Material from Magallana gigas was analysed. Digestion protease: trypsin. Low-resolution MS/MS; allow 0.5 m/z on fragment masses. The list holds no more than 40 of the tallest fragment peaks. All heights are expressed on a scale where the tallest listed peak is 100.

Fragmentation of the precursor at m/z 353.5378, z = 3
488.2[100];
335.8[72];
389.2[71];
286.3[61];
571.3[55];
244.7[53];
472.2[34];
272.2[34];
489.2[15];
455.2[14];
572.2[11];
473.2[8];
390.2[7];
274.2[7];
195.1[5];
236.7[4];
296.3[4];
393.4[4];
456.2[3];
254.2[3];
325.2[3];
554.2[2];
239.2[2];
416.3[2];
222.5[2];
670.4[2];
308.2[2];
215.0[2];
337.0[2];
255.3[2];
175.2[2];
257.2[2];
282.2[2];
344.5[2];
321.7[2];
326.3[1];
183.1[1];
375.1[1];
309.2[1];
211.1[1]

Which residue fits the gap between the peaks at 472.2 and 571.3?
The two peaks differ by 99.1; this matches valine (V), residue mass 99.1.

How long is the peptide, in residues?
9 residues in total.

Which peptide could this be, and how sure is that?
{"LNFPVVDVR": 0.98}

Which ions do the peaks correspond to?
274.2 = y2, 389.2 = y3, 195.1 = y3 2+, 488.2 = y4, 244.7 = y4 2+, 416.3 = y7 2+, 472.2 = b4, 571.3 = b5, 286.3 = b5 2+, 670.4 = b6, 335.8 = b6 2+, 393.4 = b7 2+, 455.2 = b4-NH3, 554.2 = b5-NH3, 390.2 = y3 iso1, 456.2 = b4-NH3 iso1, 489.2 = y4 iso1, 572.2 = b5 iso1

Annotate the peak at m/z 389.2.
m/z: 389.2 | Ion: y3 | Description: the last 3 residues (DVR), charge 1+